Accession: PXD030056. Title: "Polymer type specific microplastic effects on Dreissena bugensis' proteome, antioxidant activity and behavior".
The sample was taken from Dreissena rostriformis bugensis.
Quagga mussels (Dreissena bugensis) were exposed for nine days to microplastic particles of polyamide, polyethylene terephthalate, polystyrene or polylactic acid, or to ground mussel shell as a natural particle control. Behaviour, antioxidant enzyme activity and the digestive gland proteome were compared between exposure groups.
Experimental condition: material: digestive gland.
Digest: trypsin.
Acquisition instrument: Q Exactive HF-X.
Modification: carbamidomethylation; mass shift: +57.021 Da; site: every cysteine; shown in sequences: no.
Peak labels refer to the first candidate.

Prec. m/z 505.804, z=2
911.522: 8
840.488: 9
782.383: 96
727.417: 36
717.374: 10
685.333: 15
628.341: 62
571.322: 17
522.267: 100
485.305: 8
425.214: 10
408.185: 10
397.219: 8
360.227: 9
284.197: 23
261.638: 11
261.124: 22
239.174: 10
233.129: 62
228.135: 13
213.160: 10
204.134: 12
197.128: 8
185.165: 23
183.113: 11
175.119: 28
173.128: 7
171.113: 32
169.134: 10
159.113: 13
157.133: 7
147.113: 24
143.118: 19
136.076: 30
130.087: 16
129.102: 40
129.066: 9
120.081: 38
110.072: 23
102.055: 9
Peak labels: 147.113 -> y1 | 204.134 -> y2 | 360.227 -> y4 | 571.322 -> y6 | 628.341 -> y7 | 727.417 -> y8 | 840.488 -> y9 | 911.522 -> y10 | 171.113 -> b2 | 284.197 -> b3 | 129.102 -> y1-18 | 130.087 -> y1-17 | 143.118 -> a2 | 425.214 -> int(PNGVG)
Interpretation: VAIVGPNGVGK, 99%
Mods: none; Molecular formula: C45H79N13O13; Calculated monoisotopic mass: 1009.5920 Da; Matched intensity: 35%; Neutral mass: 1009.593 Da